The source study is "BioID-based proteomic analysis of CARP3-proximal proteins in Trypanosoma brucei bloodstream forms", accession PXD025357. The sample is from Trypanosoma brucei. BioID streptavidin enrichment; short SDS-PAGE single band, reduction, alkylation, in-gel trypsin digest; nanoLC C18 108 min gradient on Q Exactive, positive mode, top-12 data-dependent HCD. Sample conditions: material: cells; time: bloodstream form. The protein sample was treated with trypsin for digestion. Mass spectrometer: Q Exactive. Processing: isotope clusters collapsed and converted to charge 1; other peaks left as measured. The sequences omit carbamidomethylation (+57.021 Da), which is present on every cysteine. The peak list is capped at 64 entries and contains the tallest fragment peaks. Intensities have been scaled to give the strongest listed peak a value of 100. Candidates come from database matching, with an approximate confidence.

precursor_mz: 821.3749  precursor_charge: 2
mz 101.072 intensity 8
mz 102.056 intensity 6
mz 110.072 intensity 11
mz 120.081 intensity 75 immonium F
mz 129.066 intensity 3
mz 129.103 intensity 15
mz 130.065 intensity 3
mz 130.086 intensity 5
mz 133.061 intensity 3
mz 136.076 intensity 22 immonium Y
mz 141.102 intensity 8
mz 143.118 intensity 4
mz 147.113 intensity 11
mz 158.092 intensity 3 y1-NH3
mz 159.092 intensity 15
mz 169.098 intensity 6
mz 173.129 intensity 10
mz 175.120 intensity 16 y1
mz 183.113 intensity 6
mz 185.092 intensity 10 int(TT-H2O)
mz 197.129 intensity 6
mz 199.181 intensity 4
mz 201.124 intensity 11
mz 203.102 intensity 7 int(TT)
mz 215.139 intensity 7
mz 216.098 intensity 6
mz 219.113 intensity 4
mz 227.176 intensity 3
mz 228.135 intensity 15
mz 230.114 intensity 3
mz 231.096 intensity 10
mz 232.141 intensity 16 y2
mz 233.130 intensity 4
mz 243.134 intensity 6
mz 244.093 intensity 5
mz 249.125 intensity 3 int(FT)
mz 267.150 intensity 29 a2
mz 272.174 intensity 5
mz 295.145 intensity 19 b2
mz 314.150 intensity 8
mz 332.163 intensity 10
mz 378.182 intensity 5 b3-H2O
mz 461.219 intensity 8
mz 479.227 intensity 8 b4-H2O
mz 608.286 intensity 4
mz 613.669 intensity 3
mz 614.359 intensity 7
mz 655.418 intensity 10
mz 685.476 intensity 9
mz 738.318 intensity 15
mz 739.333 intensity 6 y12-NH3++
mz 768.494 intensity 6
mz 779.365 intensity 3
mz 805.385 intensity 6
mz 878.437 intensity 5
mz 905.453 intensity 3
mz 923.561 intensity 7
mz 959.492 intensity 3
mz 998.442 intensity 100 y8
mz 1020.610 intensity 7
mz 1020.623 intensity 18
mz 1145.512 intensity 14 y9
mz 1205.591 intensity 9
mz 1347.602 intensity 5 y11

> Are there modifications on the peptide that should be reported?
Affirmative: deamidation on N11.

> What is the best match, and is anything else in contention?
FFTTFPYPYMN[Deamidated]GR (prob. 0.95)

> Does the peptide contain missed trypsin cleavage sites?
There are none.

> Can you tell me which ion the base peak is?
Peak m/z 998.442 -> y8: the last 8 residues (PYPYMNGR), charge 1+.